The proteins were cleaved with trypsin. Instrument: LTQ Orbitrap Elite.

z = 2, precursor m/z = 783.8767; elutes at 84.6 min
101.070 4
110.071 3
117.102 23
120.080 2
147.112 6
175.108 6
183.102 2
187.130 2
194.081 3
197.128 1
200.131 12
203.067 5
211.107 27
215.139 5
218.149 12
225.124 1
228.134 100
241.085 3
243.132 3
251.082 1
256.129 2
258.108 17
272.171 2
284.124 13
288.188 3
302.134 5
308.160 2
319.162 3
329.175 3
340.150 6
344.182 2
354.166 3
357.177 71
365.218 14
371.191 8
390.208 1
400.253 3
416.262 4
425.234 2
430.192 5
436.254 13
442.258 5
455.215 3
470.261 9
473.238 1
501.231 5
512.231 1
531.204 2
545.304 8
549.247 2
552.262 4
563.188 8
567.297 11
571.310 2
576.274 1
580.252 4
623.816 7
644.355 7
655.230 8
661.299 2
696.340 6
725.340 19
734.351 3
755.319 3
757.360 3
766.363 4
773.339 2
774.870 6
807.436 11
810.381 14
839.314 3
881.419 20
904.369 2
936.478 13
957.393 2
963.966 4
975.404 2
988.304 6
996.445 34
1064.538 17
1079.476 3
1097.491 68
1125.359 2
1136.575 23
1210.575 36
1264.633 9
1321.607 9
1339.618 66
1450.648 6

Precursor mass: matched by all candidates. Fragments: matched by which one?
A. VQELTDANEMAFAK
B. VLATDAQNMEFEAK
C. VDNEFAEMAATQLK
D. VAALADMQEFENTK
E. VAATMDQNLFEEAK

Answer: A

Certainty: 99%
Matched peaks:
- immonium Q, 101.070
- immonium F, 120.080
- y1, 147.112
- int(LT-H2O), 197.128
- b2-NH3, 211.107
- int(LT), 215.139
- y2, 218.149
- int(EL-H2O), 225.124
- b2, 228.134
- int(EL), 243.132
- int(QE), 258.108
- b3-NH3, 340.150
- int(ELT), 344.182
- b3, 357.177
- y3, 365.218
- int(QEL), 371.191
- y4, 436.254
- b4, 470.261
- y10(2+), 549.247
- y5, 567.297
- b5, 571.310
- y6, 696.340
- y13-H2O(2+), 725.340
- y13(2+), 734.351
- parent-H2O(2+), 774.870
- y7, 810.381
- y8, 881.419
- y9, 996.445
- y10-H2O, 1079.476
- y10, 1097.491
- y11, 1210.575
- y12-H2O, 1321.607
- y12, 1339.618
- y13-NH3, 1450.648